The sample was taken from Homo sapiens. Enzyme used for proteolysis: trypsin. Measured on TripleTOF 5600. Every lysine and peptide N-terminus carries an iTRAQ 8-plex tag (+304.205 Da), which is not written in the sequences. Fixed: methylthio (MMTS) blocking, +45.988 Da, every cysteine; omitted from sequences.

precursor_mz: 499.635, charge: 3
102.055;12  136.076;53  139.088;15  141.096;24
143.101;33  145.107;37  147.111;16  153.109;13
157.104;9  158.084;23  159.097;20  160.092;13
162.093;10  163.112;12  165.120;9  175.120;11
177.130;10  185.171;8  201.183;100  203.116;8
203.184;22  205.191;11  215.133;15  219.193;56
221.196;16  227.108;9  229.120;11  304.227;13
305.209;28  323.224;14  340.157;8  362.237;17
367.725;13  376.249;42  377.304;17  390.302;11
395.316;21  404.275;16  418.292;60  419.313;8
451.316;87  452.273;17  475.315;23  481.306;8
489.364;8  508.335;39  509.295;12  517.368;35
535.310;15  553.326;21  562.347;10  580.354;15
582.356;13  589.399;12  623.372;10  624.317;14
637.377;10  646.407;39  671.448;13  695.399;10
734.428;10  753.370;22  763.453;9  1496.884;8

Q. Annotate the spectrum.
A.
451.316  y1
508.335  y2
637.377  y3
734.428  y4
367.725  y4(2+)
452.273  b1
553.326  b2
763.453  b4
535.310  b2-H2O
1496.884  prec
102.055  Imm-E
305.209  whole tag

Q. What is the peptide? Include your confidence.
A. FTPLPEGK, probability 0.99